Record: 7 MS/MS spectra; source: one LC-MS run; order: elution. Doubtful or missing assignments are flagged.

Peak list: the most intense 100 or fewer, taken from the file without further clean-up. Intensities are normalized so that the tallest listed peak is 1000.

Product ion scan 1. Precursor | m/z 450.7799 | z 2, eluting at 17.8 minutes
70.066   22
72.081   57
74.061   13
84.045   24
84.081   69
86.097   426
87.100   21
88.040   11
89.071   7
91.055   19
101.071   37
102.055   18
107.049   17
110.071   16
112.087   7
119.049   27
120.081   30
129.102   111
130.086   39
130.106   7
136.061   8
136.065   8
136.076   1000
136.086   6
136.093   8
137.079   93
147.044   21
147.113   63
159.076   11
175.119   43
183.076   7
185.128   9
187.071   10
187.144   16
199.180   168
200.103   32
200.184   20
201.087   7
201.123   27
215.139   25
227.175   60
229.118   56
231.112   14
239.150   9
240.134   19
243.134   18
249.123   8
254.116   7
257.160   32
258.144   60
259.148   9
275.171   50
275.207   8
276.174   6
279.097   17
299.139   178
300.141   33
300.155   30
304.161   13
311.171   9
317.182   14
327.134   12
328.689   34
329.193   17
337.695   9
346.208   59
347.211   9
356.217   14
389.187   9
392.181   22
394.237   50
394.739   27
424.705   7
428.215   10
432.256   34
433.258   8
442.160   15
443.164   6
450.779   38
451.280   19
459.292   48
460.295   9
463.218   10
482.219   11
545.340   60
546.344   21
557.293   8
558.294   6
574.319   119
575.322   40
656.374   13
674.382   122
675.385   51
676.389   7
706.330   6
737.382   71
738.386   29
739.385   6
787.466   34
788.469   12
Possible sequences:
1) LLELKER, 0.85
2) ILELREK, 0.05
Another sequence also explains some of the peaks.
Mods: none
Elemental formula: C40H73N11O12
Theoretical neutral mass: 899.5440 Da
Precursor mass error: +1.4 ppm
Cleavages seen: 6 of 6
Measured neutral mass: 899.545 Da
Peak annotations under the best match:
  86.10 L/I immonium
  199.18 a2
  674.38 y5
  84.08 K-NH3 immonium
  545.34 y4
  227.18 b2
  675.39 y5 13C
  394.24 y6^2
  175.12 y1
  450.78 precursor^2
  328.69 y5-H2O^2
  787.47 y6
  432.26 y3
  394.74 y6^2 13C
  84.05 E-H2O immonium
  87.10 L/I immonium 13C
  546.34 y4 13C
  200.18 a2 13C
  451.28 precursor^2 13C
  102.06 E immonium
  329.19 y5-H2O^2 13C
  356.22 b3
  656.37 y5-H2O
  304.16 y2
  788.47 y6 13C
  337.70 y5^2
  433.26 y3 13C
  112.09 R-NH3 immonium
  676.39 y5 13C2
Probably mixed in: YYDLAQK (2+), giving y1 147.11, y2 275.17, b2 327.13, y3 346.21, b3 442.16, y4 459.29, y5 574.32, y6 737.38

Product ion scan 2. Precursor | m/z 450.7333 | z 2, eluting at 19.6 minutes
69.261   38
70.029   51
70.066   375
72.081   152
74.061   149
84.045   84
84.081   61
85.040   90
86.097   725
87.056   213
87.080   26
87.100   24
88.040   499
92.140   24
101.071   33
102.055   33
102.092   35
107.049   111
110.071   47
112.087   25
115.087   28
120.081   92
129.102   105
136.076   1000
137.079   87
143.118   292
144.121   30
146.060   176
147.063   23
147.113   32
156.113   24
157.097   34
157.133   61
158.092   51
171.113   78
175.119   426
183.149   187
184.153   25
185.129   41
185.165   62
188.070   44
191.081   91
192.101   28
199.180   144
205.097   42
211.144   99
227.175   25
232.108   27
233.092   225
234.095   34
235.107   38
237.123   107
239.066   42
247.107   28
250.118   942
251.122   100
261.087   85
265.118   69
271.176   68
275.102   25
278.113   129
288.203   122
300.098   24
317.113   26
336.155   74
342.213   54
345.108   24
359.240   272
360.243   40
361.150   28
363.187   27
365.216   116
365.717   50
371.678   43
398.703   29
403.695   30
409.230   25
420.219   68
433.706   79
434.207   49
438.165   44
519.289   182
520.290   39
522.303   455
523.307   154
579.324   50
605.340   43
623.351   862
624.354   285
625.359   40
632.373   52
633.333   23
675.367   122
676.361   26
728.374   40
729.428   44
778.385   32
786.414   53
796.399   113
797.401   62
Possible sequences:
1) NYTYAIR, 0.65
Measured neutral mass: 899.452 Da
Peak annotations:
  136.08 Y immonium
  250.12 a2
  623.35 y5
  86.10 L/I immonium
  522.30 y4
  175.12 y1
  624.35 y5 13C
  359.24 y3
  87.06 a1
  523.31 y4 13C
  74.06 T immonium
  278.11 b2
  288.20 y2
  237.12 int(YT-CO)
  251.12 a2 13C
  137.08 Y immonium 13C
  261.09 b2-NH3
  336.16 int(TYA)
  265.12 int(YT)
  271.18 y2-NH3
  157.13 int(AI-CO)
  342.21 y3-NH3
  786.41 y6
  158.09 y1-NH3
  605.34 y5-H2O
  185.13 int(AI)
  360.24 y3 13C
  625.36 y5 13C2
  235.11 int(YA)
  247.11 int(YT-H2O)
  361.15 b3-H2O
  112.09 R-NH3 immonium
  87.10 L/I immonium 13C

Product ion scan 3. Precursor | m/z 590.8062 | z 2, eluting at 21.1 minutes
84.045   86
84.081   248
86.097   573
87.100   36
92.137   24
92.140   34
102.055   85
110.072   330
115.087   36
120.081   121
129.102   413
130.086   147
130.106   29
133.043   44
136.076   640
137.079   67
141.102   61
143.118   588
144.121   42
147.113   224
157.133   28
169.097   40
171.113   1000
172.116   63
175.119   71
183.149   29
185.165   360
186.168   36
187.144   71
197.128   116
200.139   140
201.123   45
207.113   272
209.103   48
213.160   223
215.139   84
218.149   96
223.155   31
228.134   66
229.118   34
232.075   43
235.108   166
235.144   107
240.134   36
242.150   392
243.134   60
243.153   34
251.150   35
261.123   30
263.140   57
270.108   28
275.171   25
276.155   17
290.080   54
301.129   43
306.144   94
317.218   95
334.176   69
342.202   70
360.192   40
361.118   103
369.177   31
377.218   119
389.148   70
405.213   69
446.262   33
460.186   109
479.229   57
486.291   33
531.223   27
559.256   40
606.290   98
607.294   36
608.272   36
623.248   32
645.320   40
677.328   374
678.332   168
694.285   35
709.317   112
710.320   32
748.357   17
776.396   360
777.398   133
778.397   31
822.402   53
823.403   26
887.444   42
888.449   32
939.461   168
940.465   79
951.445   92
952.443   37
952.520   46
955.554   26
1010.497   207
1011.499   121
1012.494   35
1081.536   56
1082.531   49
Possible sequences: not identified
Measured neutral mass: 1179.598 Da

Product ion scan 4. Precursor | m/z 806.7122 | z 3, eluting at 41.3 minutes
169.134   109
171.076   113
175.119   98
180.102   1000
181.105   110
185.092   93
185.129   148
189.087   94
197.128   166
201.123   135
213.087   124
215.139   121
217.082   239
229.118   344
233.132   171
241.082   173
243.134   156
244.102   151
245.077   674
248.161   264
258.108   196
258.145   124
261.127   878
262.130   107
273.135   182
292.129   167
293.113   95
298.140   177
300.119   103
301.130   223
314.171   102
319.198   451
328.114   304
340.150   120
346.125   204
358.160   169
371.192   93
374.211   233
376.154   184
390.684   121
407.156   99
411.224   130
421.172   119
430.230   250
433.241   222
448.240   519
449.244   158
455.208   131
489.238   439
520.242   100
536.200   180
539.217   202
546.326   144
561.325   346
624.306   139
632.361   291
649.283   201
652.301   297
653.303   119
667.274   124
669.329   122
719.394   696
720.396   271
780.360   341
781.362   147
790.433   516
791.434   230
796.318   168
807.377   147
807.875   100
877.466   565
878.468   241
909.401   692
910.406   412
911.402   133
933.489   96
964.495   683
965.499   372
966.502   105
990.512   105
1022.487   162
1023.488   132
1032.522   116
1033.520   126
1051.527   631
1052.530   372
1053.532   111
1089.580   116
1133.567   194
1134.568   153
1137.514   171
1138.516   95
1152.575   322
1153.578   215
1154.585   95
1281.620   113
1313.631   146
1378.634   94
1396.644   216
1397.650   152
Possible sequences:
1) AIYESDGYAESVTDEEILSAQK, 0.90
Mods: none
Elemental formula: C104H160N24O42
Theoretical neutral mass: 2417.1122 Da
Precursor mass error: +1.1 ppm
Cleavages seen: 5 of 21
Species: Methanothermobacter thermautotrophicus
Measured neutral mass: 2417.115 Da
Peak annotations:
  433.24 y4
  1133.57 y10
  1134.57 y10 13C
  185.13 b2
  546.33 y5
  1033.52 y9 13C
  258.15 y2-NH3
  1032.52 y9

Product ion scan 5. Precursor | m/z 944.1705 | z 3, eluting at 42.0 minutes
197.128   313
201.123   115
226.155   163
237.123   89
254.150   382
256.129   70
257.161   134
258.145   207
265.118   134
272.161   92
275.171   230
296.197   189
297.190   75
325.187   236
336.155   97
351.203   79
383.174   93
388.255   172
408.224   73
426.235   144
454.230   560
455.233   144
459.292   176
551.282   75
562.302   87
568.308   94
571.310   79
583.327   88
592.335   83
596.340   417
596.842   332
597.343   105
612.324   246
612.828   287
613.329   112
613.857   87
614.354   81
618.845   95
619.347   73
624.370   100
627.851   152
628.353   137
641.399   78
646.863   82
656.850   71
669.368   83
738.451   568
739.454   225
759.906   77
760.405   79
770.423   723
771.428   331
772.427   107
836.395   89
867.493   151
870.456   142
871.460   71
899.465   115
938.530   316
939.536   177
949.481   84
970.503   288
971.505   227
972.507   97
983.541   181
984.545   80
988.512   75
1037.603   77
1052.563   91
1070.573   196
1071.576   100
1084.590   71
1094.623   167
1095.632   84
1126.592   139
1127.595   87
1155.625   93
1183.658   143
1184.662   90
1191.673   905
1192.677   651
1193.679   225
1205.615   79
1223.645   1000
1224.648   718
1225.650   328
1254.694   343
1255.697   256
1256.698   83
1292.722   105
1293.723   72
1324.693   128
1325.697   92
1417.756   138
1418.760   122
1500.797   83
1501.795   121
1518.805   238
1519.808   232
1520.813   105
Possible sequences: not identified
Measured neutral mass: 2829.490 Da

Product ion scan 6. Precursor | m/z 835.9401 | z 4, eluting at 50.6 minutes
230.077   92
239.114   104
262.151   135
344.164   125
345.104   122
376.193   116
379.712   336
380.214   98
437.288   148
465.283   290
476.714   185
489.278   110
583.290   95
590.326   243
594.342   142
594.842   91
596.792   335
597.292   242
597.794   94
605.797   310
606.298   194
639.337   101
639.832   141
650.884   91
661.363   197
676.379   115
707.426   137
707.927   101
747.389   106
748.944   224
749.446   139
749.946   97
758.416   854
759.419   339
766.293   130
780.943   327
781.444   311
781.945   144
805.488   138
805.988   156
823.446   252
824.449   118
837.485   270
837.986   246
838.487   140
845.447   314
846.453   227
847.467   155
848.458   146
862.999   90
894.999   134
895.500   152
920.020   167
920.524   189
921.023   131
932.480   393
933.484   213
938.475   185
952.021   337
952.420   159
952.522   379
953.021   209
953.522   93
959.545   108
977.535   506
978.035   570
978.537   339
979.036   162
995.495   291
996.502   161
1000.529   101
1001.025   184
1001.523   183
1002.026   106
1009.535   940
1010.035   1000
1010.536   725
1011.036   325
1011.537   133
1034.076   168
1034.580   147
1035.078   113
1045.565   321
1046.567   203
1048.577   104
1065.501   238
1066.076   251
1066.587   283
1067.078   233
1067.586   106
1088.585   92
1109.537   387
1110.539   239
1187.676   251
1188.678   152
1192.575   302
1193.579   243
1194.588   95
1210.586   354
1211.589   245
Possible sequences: none found
Measured neutral mass: 3339.731 Da

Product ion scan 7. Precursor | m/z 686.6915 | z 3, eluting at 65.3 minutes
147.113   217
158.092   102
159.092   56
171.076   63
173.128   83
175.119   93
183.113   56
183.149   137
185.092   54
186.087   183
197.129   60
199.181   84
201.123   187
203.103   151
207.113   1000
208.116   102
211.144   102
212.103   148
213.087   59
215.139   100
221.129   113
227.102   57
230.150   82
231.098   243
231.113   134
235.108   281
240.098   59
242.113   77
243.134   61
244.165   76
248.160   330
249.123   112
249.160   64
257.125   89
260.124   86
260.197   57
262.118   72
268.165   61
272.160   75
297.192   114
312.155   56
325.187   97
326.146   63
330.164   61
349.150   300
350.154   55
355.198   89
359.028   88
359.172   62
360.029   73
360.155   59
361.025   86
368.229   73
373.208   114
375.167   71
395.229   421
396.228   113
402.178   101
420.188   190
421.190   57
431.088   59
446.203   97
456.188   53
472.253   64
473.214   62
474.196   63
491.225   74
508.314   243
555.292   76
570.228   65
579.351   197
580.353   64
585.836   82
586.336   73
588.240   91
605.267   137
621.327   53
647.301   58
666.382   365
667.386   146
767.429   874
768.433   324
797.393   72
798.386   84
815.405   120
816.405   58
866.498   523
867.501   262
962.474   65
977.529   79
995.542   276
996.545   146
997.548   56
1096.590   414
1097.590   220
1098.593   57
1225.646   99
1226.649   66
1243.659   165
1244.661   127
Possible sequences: none found
Measured neutral mass: 2057.053 Da

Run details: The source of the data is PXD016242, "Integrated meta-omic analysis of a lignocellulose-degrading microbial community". Recorded for this sample: organism: SEM1b microbial consortium (Ruminiclostridium thermocellum, Coprothermobacter proteolyticus, Methanothermobacter thermautotrophicus and others); material: cells from culture; medium: spruce cellulose medium; time: 23 h. Protease: trypsin. The spectra come from Q Exactive, and fragmentation was by HCD.